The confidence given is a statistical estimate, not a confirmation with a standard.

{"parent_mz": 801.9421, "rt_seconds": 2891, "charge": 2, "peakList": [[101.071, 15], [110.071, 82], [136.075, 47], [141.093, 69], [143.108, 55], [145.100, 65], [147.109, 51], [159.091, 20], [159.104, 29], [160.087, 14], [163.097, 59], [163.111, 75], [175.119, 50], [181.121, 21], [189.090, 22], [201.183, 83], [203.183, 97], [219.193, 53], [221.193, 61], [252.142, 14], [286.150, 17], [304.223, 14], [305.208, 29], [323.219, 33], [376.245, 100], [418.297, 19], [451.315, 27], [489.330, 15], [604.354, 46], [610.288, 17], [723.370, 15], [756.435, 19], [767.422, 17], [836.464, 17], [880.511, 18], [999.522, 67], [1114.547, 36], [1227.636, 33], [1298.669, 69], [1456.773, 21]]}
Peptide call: (+304.21)-AIN(+0.98)YLISGYQR, probability 99%
PTMs: an iTRAQ 8-plex tag on the N-terminus and deamidation on N3
Elemental formula: C66[13C]7H115N18[15N]O21
Precursor mass error: -1.5 ppm
Bonds covered: 7 of 10
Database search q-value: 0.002
Neutral mass: 1601.870 Da
Residues whose order the peaks leave open: S7-Q10
Peaks accounted for: 175.12 -> y1 | 610.29 -> y5 | 723.37 -> y6 | 836.46 -> y7 | 999.52 -> y8 | 1114.55 -> y9 | 1227.64 -> y10 | 376.25 -> b1 | 489.33 -> b2 | 604.35 -> b3 | 767.42 -> b4 | 880.51 -> b5 | 286.15 -> y2-NH3 | 101.07 -> Imm-Q | 136.08 -> Imm-Y

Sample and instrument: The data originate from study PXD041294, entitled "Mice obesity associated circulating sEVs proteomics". Digestion: trypsin. Instrument for these spectra: Q Exactive.